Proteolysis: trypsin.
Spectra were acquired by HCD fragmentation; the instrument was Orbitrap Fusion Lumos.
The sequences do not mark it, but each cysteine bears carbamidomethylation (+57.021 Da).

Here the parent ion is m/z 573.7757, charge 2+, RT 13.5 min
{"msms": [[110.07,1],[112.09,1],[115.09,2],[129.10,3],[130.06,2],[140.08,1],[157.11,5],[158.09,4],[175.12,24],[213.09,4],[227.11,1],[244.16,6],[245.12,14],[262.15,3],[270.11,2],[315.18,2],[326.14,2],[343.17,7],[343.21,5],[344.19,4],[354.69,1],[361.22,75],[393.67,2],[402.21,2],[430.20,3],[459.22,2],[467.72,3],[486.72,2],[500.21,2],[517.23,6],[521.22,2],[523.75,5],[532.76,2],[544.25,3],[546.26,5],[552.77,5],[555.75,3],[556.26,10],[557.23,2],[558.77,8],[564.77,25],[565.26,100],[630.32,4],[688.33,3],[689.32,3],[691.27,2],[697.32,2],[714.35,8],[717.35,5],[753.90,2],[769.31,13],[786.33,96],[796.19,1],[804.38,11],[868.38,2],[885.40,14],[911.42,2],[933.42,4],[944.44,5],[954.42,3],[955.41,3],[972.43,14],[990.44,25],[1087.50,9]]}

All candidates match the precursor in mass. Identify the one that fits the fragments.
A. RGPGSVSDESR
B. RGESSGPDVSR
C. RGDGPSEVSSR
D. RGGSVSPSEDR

The answer is B, RGESSGPDVSR.

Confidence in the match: 0.99
Fragment ions:
112.09  immonium R-NH3
157.11  y1-H2O+
158.09  y1-NH3+
175.12  y1+
213.09  int(PD)
245.12  y2-NH3+
262.15  y2+
270.11  int(GPD)
315.18  a3+
326.14  b3-NH3+
343.17  b3+
343.21  y3-H2O+
344.19  y3-NH3+
361.22  y3+
393.67  b8++
402.21  a4+
430.20  b4+
459.22  y4-NH3+
486.72  b10++
500.21  b5-NH3+
517.23  b5+
557.23  b6-NH3+
564.77  precursor-H2O++
565.26  precursor-NH3++
630.32  y6+
717.35  y7+
769.31  b8-NH3+
786.33  b8+
804.38  y8+
868.38  b9-NH3+
885.40  b9+
933.42  y9+
944.44  a10+
954.42  b10-H2O+
955.41  b10-NH3+
972.43  b10+
990.44  y10+